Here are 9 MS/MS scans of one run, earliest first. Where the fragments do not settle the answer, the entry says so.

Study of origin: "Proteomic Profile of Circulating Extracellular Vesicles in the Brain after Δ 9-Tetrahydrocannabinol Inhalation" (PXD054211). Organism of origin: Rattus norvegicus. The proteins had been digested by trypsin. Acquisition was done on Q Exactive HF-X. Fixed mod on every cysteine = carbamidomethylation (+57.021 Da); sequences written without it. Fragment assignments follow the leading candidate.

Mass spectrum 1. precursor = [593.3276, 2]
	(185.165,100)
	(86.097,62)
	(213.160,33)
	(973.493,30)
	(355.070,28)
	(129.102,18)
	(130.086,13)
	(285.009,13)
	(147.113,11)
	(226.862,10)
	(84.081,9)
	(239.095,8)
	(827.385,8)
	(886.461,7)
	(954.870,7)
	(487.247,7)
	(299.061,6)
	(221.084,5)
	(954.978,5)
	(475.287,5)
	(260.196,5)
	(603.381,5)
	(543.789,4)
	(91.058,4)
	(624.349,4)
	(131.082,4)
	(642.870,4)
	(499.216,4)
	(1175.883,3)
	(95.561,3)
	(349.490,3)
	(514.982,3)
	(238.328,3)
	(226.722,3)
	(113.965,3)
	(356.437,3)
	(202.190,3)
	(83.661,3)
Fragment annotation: 147.113 = y1 | 260.196 = y2 | 475.287 = y4 | 603.381 = y5 | 886.461 = y8 | 973.493 = y9 | 487.247 = y9^2+ | 543.789 = y10^2+ | 213.160 = b2 | 129.102 = y1-H2O | 130.086 = y1-NH3 | 185.165 = a2 | 84.081 = Imm-K-NH3 | 86.097 = Imm-L/I
Peptide: VLSAD[-18.0106]DKTNIK - 45%; alternatively VLSADD[-18.0106]KTNIK - 45%
Too few site-determining ions to place the modification firmly.

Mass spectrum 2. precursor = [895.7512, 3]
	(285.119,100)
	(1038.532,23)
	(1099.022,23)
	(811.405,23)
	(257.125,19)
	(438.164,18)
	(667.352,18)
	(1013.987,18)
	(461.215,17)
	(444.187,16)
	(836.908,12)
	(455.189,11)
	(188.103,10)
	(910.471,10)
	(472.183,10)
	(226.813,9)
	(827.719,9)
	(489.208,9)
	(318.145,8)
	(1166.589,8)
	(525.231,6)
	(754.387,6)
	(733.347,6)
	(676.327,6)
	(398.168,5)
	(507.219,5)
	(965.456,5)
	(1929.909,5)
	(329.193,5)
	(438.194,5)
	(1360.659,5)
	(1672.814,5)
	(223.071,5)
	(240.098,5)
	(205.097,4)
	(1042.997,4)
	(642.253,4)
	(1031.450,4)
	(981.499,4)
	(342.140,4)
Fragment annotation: 329.193 = y3 | 667.352 = y7 | 754.387 = y8 | 811.405 = y9 | 910.471 = y10 | 1038.532 = y12 | 1166.589 = y13 | 1360.659 = y15 | 1672.814 = y19 | 836.908 = y19^2+ | 1929.909 = y22 | 965.456 = y22^2+ | 1013.987 = y23^2+ | 1099.022 = y25^2+ | 827.719 = y28^3+ | 205.097 = b2 | 318.145 = b3 | 489.208 = b5 | 472.183 = b5-NH3 | 642.253 = b7-NH3 | 461.215 = a5 | 257.125 = int(QGA) | 285.119 = int(P[+15.9949]GN) | 342.140 = int(GNP[+15.9949]G) | 398.168 = int(P[+15.9949]GNP[+15.9949]) | 438.194 = int(P[+15.9949]GPP[+15.9949]G) | 455.189 = int(P[+15.9949]GNP[+15.9949]G) | 525.231 = int(P[+15.9949]GPP[+15.9949]GS)
Peptide: GFP[+15.9949]GNP[+15.9949]GPP[+15.9949]GSP[+15.9949]GAAGHQGAVGSP[+15.9949]GPAGPR - 70%

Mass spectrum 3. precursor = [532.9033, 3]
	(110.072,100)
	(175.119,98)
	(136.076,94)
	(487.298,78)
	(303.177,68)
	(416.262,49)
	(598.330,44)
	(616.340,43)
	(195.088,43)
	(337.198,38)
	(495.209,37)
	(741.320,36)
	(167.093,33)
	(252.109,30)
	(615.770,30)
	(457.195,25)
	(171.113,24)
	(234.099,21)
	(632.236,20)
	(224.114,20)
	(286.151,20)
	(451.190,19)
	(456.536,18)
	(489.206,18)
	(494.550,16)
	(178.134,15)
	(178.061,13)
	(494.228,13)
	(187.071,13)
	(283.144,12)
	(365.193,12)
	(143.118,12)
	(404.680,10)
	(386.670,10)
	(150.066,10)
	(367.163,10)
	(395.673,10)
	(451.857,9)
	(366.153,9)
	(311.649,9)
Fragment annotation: 175.119 = y1 | 303.177 = y2 | 416.262 = y3 | 487.298 = y4 | 616.340 = y5 | 457.195 = y12^3+ | 495.209 = y14^3+ | 171.113 = b2 | 365.193 = b4 | 286.151 = y2-NH3 | 598.330 = y5-H2O | 404.680 = y7-H2O^2+ | 143.118 = a2 | 337.198 = a4 | 167.093 = int(GH-CO) | 187.071 = int(GE) | 195.088 = int(GH) | 252.109 = int(GGH) | 110.072 = Imm-H | 136.076 = Imm-Y
Peptide: IGGHGGEYGEEALQR and an aluminium ion in place of three protons (+23.958 Da), position not fixed by the fragments - 90%

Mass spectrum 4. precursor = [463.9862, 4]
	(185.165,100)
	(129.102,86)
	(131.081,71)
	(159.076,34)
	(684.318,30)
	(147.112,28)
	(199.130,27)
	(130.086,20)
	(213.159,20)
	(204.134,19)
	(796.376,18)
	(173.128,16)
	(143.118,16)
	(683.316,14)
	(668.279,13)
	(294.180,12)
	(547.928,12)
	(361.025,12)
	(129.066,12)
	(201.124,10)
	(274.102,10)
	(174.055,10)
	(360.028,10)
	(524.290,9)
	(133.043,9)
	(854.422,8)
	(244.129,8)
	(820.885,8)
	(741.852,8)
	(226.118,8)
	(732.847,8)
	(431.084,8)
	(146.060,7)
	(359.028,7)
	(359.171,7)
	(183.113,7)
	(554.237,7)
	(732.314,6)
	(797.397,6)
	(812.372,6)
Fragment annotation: 147.112 = y1 | 204.134 = y2 | 554.237 = y4 | 668.279 = y5 | 796.376 = y6 | 741.852 = y12^2+ | 820.885 = y14^2+ | 213.159 = b2 | 129.102 = y1-H2O | 130.086 = y1-NH3 | 732.847 = y12-H2O^2+ | 812.372 = y14-NH3^2+ | 185.165 = a2 | 274.102 = int(SAD) | 133.043 = Imm-C(cam)
Peptide: VLSADDKTNIKNCW[+3.9949]GK - 40%

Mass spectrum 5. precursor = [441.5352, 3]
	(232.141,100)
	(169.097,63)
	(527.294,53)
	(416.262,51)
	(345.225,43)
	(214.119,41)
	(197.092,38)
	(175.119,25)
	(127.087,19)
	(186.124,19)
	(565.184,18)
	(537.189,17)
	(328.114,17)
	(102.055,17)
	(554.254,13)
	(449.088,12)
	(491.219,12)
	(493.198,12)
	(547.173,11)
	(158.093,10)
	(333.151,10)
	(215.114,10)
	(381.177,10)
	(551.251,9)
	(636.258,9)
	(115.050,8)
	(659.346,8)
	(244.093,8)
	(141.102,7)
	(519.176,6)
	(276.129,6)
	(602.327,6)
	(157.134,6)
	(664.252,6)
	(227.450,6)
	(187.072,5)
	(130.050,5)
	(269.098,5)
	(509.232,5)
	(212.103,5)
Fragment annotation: 175.119 = y1 | 232.141 = y2 | 345.225 = y3 | 416.262 = y4 | 602.327 = y6 | 659.346 = y7 | 214.119 = b2 | 565.184 = b5 | 664.252 = b6 | 158.093 = y1-NH3 | 215.114 = y2-NH3 | 527.294 = y5-H2O | 197.092 = b2-NH3 | 547.173 = b5-H2O | 186.124 = a2 | 537.189 = a5 | 636.258 = a6 | 115.050 = int(GG) | 187.072 = int(GE) | 212.103 = int(NP) | 244.093 = int(GGE) | 102.055 = Imm-E
Peptide: VNPDDVGGEALGR with an aluminium ion in place of three protons (+23.958 Da) (unlocalised) - 90%

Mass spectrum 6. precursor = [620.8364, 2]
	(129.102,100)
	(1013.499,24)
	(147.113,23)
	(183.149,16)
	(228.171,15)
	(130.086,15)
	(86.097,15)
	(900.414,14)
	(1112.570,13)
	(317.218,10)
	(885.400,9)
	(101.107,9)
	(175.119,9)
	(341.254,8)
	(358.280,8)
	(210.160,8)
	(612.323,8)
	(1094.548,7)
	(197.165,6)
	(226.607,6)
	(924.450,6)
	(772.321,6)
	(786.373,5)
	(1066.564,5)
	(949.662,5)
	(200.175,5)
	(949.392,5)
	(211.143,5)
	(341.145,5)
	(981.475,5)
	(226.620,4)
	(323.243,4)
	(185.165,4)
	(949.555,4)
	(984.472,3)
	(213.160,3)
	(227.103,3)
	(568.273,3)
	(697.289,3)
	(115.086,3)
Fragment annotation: 147.113 = y1 | 317.218 = y3 | 568.273 = y5 | 786.373 = y7 | 900.414 = y8 | 1013.499 = y9 | 1112.570 = y10 | 228.171 = b2 | 341.254 = b3 | 924.450 = b8 | 981.475 = b9 | 1094.548 = b10 | 129.102 = y1-H2O | 130.086 = y1-NH3 | 210.160 = b2-H2O | 211.143 = b2-NH3 | 323.243 = b3-H2O | 101.107 = a1 | 200.175 = a2 | 1066.564 = a10 | 612.323 = p-NH3^2+ | 185.165 = int(VI-CO) | 213.160 = int(VI) | 86.097 = Imm-L/I
Peptide: KVINAFNDGLK + a sodium ion in place of a proton (+21.982 Da) (site open) - 90%

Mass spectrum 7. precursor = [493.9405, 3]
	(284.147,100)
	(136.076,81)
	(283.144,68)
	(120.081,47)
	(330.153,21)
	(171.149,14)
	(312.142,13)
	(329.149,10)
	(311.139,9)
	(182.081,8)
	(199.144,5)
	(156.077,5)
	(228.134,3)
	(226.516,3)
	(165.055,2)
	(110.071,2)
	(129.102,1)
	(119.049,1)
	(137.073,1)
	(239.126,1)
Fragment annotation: none
Peptide: unassigned

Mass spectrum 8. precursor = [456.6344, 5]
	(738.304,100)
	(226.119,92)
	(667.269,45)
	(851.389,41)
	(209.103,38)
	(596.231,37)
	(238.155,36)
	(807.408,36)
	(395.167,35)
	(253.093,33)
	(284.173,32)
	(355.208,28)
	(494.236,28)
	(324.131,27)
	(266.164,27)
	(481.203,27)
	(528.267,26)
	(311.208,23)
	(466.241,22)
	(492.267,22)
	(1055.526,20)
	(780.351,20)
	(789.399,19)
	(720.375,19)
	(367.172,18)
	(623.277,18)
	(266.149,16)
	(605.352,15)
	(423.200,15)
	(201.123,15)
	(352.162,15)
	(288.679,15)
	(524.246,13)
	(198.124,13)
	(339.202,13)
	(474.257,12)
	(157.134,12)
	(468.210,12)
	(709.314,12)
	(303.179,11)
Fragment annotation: 284.173 = y2 | 355.208 = y3 | 492.267 = y4 | 605.352 = y5 | 303.179 = y5^2+ | 720.375 = y6 | 807.408 = y7 | 395.167 = b4 | 494.236 = b5 | 623.277 = b6 | 738.304 = b7 | 851.389 = b8 | 474.257 = y4-H2O | 789.399 = y7-H2O | 367.172 = a4 | 466.241 = a5 | 226.119 = int(PGA) | 324.131 = int(ADH) | 339.202 = int(LPGA) | 352.162 = int(DHV) | 423.200 = int(ADHV) | 481.203 = int(DHVE)
Peptide: AADHVEDLPGALST[-18.0106]LSDLHAHK - 45%; alternatively AADHVEDLPGALS[-18.0106]TLSDLHAHK - 40%
Too few site-determining ions to place the modification firmly.

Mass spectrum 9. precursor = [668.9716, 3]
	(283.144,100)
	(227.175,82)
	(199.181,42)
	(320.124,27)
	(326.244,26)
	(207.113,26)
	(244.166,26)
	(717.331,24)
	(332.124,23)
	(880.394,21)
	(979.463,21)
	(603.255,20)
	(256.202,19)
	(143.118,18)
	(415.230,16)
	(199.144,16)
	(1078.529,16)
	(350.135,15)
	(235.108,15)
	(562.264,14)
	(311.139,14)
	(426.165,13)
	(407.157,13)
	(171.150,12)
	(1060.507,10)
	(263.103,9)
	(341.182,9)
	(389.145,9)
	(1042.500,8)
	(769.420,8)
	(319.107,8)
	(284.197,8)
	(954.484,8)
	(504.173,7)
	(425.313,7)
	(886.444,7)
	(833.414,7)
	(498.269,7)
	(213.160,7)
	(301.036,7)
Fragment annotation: none
Peptide: unassigned